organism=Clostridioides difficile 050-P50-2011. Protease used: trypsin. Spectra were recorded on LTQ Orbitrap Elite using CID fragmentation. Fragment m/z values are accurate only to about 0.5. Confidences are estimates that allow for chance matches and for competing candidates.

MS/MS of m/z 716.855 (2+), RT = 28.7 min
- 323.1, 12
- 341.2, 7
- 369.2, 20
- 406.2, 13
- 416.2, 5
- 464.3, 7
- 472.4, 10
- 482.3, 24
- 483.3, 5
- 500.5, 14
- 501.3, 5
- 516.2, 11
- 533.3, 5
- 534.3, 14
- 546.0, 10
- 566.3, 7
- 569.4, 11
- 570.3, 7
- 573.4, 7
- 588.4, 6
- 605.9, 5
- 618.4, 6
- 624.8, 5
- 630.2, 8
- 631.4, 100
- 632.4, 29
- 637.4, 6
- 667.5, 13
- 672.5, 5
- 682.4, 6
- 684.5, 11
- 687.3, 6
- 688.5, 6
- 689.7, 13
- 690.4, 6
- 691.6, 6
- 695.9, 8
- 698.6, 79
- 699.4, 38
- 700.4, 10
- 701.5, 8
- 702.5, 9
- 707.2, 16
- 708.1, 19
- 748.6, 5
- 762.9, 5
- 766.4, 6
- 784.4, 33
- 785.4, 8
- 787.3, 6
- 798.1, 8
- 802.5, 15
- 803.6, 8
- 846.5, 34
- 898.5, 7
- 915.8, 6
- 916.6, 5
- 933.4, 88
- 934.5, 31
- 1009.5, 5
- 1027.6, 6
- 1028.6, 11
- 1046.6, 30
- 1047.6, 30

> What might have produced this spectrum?
EGTVLSQSPGAGSSR (confident)

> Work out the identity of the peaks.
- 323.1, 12 [?]
- 341.2, 7 [?]
- 369.2, 20 [b4-H2O]
- 406.2, 13 [y4]
- 416.2, 5 [?]
- 464.3, 7 [?]
- 472.4, 10 [a5]
- 482.3, 24 [b5-H2O]
- 483.3, 5 [?]
- 500.5, 14 [b5]
- 501.3, 5 [b5 13C]
- 516.2, 11 [y6-H2O]
- 533.3, 5 [?]
- 534.3, 14 [y6]
- 546.0, 10 [?]
- 566.3, 7 [?]
- 569.4, 11 [b6-H2O]
- 570.3, 7 [?]
- 573.4, 7 [y12++]
- 588.4, 6 [?]
- 605.9, 5 [?]
- 618.4, 6 [?]
- 624.8, 5 [?]
- 630.2, 8 [?]
- 631.4, 100 [y7]
- 632.4, 29 [y7 13C]
- 637.4, 6 [?]
- 667.5, 13 [?]
- 672.5, 5 [?]
- 682.4, 6 [?]
- 684.5, 11 [?]
- 687.3, 6 [?]
- 688.5, 6 [?]
- 689.7, 13 [?]
- 690.4, 6 [?]
- 691.6, 6 [?]
- 695.9, 8 [?]
- 698.6, 79 [?]
- 699.4, 38 [?]
- 700.4, 10 [?]
- 701.5, 8 [?]
- 702.5, 9 [?]
- 707.2, 16 [?]
- 708.1, 19 [precursor-H2O++]
- 748.6, 5 [?]
- 762.9, 5 [?]
- 766.4, 6 [?]
- 784.4, 33 [b8-H2O]
- 785.4, 8 [?]
- 787.3, 6 [?]
- 798.1, 8 [?]
- 802.5, 15 [b8]
- 803.6, 8 [b8 13C]
- 846.5, 34 [y9]
- 898.5, 7 [?]
- 915.8, 6 [?]
- 916.6, 5 [?]
- 933.4, 88 [y10]
- 934.5, 31 [y10 13C]
- 1009.5, 5 [b11-H2O]
- 1027.6, 6 [b11]
- 1028.6, 11 [y11-H2O]
- 1046.6, 30 [y11]
- 1047.6, 30 [?]

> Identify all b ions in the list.
b5, b8 and b11.

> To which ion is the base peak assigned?
The ion at m/z 631.4 is y7, corresponding to the last 7 residues (PGAGSSR), charge 1+.

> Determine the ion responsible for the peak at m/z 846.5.
At m/z 846.5: y9, corresponding to the last 9 residues (QSPGAGSSR), charge 1+.